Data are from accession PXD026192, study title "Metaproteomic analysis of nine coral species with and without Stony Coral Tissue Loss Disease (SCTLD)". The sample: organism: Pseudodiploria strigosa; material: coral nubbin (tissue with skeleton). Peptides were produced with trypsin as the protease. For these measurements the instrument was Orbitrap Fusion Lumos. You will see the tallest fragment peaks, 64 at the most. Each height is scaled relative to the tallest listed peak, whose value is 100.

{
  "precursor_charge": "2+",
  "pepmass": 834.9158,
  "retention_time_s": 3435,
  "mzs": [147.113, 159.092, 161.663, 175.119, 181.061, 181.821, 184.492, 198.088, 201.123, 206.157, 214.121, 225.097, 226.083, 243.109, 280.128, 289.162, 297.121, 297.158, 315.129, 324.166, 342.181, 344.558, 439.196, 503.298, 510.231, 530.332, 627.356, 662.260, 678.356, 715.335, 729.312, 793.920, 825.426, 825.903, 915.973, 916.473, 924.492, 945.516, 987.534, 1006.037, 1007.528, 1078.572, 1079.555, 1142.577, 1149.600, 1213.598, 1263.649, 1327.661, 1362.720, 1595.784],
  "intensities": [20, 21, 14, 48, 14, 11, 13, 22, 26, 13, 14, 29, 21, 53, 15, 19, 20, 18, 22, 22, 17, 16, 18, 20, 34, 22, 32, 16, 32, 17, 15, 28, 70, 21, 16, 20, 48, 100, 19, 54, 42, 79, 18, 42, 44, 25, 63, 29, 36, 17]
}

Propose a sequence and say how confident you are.
1. QNVNAAM(+15.99)VFEFLNR (0.99)

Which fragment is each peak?
y1 at 175.119, b2-H2O at 225.097, b2-NH3 at 226.083, b2 at 243.109, y2 at 289.162, b3-H2O at 324.166, b3 at 342.181, b4-NH3 at 439.196, b5-NH3 at 510.231, y5 at 678.356, y6 at 825.426, precursor-H2O 2+ at 825.903, y7 at 924.492, y8-CH4SO at 1007.528, y9-CH4SO at 1078.572, y9 at 1142.577, y10-CH4SO at 1149.600, y10 at 1213.598, y11-CH4SO at 1263.649, y11 at 1327.661, y12-CH4SO at 1362.720

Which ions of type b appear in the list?
b2 and b3.